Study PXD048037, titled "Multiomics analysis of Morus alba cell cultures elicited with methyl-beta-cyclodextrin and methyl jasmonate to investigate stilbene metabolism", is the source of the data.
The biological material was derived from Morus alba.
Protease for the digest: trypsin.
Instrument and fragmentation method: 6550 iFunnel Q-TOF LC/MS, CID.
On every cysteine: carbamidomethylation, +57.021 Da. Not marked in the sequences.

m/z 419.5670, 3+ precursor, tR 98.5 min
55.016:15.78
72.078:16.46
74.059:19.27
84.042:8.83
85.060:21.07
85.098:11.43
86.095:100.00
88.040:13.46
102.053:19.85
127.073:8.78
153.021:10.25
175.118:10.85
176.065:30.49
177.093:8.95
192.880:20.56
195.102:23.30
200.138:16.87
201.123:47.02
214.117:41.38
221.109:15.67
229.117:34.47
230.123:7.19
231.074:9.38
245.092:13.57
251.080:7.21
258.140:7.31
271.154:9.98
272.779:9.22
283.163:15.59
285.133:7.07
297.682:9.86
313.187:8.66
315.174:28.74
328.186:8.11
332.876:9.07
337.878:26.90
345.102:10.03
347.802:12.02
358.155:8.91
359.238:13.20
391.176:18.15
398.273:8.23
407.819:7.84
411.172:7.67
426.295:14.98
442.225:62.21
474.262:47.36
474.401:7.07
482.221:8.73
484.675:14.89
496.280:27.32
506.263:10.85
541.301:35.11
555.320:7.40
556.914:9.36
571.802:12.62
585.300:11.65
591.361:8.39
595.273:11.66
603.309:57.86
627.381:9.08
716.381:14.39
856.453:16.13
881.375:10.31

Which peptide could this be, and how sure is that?
DLVNVLEDAIR
Assignment confidence: 0.99

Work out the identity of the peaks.
72.078: imm(V), 86.095: imm(L/I), 88.040: a1, 102.053: imm(E), 175.118: y1, 201.123: a2, 214.117: VN internal, 229.117: b2, 230.123: b2 isotope, 313.187: VNV internal, 328.186: b3, 359.238: y3, 442.225: b4, 474.262: y4, 541.301: b5, 585.300: y5-H2O, 603.309: y5, 716.381: y6

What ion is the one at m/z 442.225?
The peak at m/z 442.225 belongs to b4, i.e. the first 4 residues (DLVN), charge 1+.

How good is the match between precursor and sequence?
Calculated m/z 419.5663 implies an error of +1.6 ppm.

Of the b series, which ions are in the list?
b2, b3, b4 and b5.

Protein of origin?
RuBisCO large subunit-binding protein subunit beta (L484_012602, W9QVV5, Morus notabilis), residues 227 to 237.